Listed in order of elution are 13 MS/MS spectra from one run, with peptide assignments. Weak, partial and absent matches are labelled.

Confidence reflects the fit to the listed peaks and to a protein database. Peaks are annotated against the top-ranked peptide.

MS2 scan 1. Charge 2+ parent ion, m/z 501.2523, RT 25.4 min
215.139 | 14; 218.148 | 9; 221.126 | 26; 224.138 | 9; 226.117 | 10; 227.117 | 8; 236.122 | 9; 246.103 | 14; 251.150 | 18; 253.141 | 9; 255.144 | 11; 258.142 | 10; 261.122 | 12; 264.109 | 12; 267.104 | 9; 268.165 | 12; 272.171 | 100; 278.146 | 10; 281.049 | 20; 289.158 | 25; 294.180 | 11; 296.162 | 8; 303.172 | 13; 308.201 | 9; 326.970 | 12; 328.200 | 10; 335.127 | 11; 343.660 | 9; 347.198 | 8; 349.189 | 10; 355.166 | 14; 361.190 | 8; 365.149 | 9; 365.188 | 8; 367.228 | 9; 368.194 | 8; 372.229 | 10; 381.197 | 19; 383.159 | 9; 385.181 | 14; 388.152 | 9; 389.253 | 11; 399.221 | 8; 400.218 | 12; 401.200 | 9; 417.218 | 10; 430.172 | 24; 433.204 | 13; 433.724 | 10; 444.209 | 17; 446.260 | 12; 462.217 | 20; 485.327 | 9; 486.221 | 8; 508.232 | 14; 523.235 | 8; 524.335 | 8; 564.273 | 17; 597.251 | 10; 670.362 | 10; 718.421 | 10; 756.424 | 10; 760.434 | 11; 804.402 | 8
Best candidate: unidentified

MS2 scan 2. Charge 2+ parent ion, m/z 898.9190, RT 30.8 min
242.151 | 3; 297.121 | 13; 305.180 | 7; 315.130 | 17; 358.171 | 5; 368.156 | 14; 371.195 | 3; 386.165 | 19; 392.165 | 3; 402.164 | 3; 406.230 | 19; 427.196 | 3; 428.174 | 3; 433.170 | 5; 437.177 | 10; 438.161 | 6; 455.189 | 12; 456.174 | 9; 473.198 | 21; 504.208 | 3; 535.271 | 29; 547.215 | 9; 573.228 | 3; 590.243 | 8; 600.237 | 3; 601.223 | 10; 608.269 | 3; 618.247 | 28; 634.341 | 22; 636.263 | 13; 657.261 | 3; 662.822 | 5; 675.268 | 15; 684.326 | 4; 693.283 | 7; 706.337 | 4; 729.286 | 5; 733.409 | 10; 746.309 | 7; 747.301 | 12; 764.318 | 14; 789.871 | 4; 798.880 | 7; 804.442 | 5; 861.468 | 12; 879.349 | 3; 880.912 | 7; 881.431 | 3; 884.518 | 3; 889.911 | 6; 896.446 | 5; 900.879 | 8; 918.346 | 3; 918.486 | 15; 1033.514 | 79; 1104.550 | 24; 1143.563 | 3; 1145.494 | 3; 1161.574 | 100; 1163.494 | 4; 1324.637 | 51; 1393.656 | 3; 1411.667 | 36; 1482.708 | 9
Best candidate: no peptide assigned

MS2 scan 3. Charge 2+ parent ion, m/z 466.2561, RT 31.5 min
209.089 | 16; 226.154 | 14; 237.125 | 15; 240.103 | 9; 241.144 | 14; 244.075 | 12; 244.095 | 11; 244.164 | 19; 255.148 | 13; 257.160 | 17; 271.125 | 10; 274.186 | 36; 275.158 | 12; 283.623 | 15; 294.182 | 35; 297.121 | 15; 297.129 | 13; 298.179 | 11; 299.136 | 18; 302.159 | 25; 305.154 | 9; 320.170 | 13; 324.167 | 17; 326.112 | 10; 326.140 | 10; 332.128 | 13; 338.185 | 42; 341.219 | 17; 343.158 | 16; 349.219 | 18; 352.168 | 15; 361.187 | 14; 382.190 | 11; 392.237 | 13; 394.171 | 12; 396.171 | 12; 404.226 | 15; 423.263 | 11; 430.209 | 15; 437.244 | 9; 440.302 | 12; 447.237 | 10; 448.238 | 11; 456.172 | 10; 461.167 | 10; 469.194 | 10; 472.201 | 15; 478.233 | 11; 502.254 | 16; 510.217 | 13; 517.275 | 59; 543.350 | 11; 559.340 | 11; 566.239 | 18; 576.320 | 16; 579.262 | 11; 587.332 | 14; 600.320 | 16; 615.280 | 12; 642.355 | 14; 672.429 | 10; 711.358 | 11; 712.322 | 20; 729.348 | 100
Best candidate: no confident match

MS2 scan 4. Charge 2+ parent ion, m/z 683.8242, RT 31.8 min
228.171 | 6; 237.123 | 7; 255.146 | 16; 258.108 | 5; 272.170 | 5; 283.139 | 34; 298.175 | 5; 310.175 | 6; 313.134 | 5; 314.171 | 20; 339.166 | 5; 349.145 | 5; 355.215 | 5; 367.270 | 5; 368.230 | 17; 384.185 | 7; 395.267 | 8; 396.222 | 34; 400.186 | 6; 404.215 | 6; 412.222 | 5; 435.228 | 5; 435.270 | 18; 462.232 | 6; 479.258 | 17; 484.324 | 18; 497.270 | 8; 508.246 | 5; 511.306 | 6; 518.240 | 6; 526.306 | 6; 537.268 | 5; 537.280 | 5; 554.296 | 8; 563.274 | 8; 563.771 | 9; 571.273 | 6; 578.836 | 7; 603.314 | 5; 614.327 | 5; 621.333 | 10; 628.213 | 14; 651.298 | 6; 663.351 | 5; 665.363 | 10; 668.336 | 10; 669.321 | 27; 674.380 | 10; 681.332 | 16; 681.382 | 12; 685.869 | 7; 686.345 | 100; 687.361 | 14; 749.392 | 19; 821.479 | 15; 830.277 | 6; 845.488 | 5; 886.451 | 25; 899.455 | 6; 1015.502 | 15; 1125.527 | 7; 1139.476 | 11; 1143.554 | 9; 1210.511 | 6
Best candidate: unidentified

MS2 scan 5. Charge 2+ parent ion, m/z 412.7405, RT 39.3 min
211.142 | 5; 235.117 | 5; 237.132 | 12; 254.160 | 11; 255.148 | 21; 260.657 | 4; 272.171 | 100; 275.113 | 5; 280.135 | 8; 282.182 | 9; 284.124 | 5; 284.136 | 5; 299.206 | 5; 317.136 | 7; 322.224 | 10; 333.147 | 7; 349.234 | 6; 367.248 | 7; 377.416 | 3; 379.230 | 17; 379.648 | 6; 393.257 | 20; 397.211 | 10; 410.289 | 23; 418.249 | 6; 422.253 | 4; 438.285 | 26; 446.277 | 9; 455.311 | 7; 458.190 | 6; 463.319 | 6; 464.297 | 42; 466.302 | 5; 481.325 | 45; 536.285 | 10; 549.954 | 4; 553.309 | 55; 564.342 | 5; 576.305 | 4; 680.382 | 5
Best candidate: none found

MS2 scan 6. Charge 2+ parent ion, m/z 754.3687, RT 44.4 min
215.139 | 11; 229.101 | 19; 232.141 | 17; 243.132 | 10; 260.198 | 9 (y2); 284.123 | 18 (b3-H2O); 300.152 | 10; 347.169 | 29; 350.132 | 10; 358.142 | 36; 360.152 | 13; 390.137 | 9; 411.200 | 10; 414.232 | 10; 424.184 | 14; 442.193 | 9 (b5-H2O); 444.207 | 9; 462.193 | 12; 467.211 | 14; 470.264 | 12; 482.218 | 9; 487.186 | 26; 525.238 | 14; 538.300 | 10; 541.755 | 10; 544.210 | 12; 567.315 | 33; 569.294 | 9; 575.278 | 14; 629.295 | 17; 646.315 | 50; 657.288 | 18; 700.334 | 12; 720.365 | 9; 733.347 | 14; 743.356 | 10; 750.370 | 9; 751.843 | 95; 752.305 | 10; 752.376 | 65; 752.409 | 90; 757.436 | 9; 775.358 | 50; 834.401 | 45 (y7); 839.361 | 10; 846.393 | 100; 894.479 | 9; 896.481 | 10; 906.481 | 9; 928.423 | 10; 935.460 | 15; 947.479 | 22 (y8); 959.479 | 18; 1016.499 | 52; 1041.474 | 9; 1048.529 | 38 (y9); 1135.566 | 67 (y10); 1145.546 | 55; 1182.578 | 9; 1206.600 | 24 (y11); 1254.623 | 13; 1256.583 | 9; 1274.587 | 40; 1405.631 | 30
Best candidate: EATASTIDSEGWLK - 0.90
Mods: none; Theoretical neutral mass: 1506.7202 Da; Precursor mass error: +1.8 ppm; Backbone bonds with an ion: 6 of 13

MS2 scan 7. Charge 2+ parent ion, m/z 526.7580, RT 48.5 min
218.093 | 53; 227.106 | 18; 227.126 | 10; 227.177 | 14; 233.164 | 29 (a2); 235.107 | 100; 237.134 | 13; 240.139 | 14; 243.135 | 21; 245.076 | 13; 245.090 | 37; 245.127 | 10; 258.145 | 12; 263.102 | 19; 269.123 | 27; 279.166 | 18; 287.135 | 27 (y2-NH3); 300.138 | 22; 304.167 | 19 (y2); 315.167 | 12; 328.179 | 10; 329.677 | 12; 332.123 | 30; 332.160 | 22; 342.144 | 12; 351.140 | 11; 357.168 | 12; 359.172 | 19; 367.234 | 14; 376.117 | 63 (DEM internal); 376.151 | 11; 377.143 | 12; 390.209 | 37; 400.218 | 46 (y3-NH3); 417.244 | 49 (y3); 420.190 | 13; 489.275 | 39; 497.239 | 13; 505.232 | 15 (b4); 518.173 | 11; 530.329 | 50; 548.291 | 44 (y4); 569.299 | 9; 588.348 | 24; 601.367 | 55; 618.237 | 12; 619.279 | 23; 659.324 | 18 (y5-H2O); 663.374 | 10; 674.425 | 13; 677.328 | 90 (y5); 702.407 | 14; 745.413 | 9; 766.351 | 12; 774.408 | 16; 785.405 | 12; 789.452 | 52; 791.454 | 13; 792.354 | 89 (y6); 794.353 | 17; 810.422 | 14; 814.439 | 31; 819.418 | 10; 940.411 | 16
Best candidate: LFDEMLER - 0.85 / none of these - 0.15
Mods: none; Theoretical neutral mass: 1051.5008 Da; Precursor mass error: +0.6 ppm; Backbone bonds with an ion: 5 of 7

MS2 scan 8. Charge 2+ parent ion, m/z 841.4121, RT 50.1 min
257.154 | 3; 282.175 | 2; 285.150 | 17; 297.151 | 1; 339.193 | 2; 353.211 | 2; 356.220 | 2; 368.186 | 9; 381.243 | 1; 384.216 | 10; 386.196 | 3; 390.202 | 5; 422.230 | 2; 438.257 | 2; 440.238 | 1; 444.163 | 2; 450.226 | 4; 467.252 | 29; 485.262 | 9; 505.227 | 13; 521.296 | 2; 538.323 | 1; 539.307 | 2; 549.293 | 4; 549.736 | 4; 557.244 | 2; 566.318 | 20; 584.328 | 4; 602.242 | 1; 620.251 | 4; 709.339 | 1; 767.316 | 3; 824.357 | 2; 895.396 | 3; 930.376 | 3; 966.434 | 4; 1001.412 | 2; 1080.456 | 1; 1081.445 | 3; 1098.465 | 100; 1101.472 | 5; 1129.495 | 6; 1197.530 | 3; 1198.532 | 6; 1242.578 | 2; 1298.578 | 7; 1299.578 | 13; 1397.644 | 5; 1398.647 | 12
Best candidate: no reliable match

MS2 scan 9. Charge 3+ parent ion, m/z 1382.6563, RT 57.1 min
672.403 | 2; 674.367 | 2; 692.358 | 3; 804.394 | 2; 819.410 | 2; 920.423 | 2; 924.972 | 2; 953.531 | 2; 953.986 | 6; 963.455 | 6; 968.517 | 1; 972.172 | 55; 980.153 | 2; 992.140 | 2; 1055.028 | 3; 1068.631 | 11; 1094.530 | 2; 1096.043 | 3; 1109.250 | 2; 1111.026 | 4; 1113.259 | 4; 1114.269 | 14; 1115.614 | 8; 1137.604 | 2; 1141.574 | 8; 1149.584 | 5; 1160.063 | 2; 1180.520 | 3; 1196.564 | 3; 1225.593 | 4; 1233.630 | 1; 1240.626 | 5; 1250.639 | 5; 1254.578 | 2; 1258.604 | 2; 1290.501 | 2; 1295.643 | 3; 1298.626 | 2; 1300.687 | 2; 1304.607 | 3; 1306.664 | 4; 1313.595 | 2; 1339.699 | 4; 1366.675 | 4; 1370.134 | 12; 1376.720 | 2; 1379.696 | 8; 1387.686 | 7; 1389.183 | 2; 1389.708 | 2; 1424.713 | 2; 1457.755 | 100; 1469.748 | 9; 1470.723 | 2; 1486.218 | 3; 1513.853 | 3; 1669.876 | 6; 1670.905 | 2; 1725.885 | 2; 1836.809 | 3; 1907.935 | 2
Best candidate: unknown

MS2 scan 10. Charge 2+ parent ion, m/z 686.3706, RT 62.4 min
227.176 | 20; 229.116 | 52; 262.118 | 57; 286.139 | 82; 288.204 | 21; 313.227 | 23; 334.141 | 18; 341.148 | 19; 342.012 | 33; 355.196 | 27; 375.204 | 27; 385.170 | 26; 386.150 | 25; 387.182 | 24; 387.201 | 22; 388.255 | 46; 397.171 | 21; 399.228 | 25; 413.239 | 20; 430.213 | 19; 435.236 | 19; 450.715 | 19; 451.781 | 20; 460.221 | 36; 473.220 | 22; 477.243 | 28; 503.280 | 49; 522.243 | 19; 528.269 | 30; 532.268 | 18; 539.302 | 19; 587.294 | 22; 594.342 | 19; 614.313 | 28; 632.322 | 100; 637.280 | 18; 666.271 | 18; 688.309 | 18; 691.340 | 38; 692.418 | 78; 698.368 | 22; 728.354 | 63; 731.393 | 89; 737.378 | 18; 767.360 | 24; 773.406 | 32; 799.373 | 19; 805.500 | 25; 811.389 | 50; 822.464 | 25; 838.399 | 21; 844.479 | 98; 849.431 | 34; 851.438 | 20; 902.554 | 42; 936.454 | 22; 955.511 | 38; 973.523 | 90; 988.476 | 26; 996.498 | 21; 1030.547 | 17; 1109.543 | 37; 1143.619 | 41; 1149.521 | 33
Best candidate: no peptide assigned

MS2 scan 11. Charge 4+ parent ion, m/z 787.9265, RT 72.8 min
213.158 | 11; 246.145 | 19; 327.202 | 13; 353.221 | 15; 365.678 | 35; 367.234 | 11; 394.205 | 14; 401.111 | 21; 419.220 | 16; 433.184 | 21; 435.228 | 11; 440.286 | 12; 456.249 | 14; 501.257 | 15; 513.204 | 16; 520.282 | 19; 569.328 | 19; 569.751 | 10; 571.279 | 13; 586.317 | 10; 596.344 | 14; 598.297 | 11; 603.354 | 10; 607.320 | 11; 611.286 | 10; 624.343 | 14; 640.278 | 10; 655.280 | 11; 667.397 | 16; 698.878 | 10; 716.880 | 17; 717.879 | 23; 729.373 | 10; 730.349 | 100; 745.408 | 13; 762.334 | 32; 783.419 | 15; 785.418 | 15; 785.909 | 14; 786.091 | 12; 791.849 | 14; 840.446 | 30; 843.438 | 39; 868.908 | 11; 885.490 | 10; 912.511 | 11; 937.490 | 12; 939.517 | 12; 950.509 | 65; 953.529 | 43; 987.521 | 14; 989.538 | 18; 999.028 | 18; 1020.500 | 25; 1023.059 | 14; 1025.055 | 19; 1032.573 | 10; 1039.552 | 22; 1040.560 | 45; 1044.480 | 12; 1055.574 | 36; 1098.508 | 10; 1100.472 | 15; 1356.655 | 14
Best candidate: none found

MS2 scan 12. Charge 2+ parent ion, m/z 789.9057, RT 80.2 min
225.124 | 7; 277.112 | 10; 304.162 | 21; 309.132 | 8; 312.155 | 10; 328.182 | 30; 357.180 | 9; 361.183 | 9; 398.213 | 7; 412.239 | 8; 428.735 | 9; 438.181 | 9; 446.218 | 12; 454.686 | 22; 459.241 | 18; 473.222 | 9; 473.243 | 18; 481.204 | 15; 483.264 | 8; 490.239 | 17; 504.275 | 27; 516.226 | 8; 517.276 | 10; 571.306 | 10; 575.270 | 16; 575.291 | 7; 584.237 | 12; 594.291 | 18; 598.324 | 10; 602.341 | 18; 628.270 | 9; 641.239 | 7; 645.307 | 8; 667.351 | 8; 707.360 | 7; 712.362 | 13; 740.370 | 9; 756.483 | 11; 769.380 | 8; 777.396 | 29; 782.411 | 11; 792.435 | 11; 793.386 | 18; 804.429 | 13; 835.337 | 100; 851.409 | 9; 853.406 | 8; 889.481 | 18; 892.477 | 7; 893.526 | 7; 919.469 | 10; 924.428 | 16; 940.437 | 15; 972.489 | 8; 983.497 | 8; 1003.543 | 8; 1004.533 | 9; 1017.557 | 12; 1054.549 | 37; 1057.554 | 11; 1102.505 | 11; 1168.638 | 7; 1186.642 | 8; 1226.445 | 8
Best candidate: unknown

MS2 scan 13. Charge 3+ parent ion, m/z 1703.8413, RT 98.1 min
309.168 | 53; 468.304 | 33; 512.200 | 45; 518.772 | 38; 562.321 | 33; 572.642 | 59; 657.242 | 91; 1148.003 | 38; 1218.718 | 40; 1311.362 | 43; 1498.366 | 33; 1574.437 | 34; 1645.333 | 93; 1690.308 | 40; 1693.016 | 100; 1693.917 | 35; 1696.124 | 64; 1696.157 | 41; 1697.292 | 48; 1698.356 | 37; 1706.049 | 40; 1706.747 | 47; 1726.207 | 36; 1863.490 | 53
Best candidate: no confident match

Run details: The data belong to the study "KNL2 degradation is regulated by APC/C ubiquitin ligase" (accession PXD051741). The sample analysed here came from Arabidopsis thaliana. Proteins were cut into peptides with trypsin. Run on maXis.